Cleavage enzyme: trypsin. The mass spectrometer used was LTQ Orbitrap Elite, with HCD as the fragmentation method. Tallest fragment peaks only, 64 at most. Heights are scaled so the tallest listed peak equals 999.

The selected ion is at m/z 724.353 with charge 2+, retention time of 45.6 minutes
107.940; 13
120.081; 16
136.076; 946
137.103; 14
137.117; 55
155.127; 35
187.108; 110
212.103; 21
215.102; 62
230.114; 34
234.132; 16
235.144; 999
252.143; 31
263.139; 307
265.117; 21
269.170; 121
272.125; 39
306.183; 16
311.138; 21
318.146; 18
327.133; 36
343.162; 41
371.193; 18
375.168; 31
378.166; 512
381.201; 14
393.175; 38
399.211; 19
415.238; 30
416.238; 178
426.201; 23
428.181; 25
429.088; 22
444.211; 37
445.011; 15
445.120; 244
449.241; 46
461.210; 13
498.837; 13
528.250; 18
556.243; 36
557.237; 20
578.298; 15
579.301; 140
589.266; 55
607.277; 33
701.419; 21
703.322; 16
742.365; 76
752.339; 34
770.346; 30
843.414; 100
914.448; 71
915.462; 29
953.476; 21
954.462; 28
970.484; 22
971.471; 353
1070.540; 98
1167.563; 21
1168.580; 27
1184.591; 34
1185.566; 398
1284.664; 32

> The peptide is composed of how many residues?
Peptide length = 12 residues.

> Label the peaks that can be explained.
y1 +K(+8) 155.127
y2 +N 269.170
y3 +F 416.238
y4 +Y 579.301
y5 +Y 742.365
y6 +T 843.414
y7 +A 914.448
y8 +G 971.471
y9 +V 1070.540
y10 +D 1185.566
b2 +YV 263.139
b3 +D 378.166
y1-H2O 137.117
y2-NH3 252.143
y3-NH3 399.211
y10-H2O 1167.563
a2 235.144
int VD-CO 187.108
int GAT-H2O 212.103
int VD 215.102
int GAT 230.114
int TY 265.117
int DVG 272.125
int YF 311.138
int YY 327.133
int DVGA 343.162
int VDVG 371.193
int GATY 393.175
int TYY 428.181
imm F 120.081
imm Y 136.076

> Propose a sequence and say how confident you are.
YVDVGATYYFNK(+8)
P(correct): 0.99

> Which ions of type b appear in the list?
b2 and b3.

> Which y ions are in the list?
y1, y2, y3, y4, y5, y6, y7, y8, y9 and y10.

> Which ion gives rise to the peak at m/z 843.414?
m/z: 843.414 | Ion: y6 | Description: the last 6 residues (TYYFNK), charge 1+

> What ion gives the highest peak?
m/z 235.144 is identified as a2, representing the first 2 residues (YV), charge 1+, minus CO.